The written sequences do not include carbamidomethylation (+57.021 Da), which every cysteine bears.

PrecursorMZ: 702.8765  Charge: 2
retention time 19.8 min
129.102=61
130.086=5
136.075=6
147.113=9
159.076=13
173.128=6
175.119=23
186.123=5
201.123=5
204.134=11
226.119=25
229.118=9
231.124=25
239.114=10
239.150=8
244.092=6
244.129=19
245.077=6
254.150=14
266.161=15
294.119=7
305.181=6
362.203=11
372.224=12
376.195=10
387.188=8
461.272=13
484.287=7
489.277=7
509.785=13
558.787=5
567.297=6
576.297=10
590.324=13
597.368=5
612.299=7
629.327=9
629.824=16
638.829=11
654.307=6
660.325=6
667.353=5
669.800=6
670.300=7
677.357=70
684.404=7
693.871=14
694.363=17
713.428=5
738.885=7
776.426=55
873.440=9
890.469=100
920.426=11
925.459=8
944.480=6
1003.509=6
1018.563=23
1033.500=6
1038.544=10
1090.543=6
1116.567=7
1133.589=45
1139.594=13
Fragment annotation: 159.076 -> b2, 173.128 -> SI-CO internal, 175.119 -> y1, 201.123 -> SI internal, 229.118 -> ID internal, 244.129 -> DK internal, 254.150 -> b3-H2O, 376.195 -> y3, 387.188 -> b4, 489.277 -> y4, 509.785 -> y9(2+), 558.787 -> y10-NH3(2+), 567.297 -> y10(2+), 590.324 -> y5, 612.299 -> b6-NH3, 629.327 -> b6, 660.325 -> y6-NH3, 667.353 -> y12(2+), 677.357 -> y6, 693.871 -> precursor-H2O(2+), 694.363 -> precursor-NH3(2+), 776.426 -> y7, 873.440 -> y8-NH3, 890.469 -> y8, 1018.563 -> y9, 1116.567 -> y10-NH3, 1133.589 -> y10
Hits: {"ASIDKNVSTLSNR": "99%"}
Modified residues: none | Molecular formula: C57H101N19O22 | Theoretical neutral mass: 1403.7369 Da | Precursor mass error: +1.1 ppm | Share of listed intensity explained: 57% | Bond coverage: 11 of 12 | Source protein: Signal transducer and activator of transcription 4 (STAT4, Q14765) | Measured neutral mass: 1403.738 Da | Residues the ladder does not order: S11-N12

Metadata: Sample source (organism): Homo sapiens. Experimental condition: clinical group: histologically normal; time: adult; material: natural killer cells; extract: basic reversed-phase peptide fractionation; method: basic reversed-phase fractionation, LTQ Orbitrap Elite; fraction: 24. Proteolysis was carried out with trypsin. Frag. method: HCD.